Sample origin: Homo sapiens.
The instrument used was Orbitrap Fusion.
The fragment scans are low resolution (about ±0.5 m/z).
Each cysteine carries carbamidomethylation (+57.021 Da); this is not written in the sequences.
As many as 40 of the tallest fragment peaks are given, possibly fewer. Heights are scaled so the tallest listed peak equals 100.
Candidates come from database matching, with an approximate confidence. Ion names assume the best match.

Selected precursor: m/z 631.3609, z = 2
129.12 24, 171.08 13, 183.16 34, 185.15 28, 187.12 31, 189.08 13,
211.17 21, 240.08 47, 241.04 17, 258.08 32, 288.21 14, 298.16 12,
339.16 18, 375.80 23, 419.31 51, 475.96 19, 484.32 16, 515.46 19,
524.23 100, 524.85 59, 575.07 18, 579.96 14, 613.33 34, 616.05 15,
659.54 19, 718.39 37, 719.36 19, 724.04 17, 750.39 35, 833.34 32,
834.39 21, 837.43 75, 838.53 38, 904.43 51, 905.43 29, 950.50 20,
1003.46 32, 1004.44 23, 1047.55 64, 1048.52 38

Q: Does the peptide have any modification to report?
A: Affirmative: a heavy SILAC label on R11.

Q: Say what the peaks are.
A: y9²⁺ (524.23), y7 (837.43), y9 (1047.55), y7²⁺ (419.31), y9 13C (1048.52), y7 13C (838.53), y6 (750.39), y5 (613.33), a2 (187.12), y1 (185.15), y6²⁺ (375.80), y8 (950.50), y8²⁺ (475.96), y9-H2O²⁺ (515.46), y10²⁺ (575.07), y4 (484.32), y5-H2O²⁺ (298.16)

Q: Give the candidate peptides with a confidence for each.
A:
- LTPLSHEVISR(+10.01)	99%

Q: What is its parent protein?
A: Eukaryotic translation initiation factor 2 subunit 3B (EIF2S3B, Q2VIR3), residues 28 to 38; it is shared, with other genes numbering 1.

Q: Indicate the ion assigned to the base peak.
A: m/z 524.23 is assigned as y9²⁺, that is, the last 9 residues (PLSHEVISR), charge 2+.

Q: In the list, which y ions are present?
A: y1, y4, y5, y6, y7, y8, y9 and y10.

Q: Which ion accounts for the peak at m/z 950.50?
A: The ion at m/z 950.50 is y8, corresponding to the last 8 residues (LSHEVISR), charge 1+.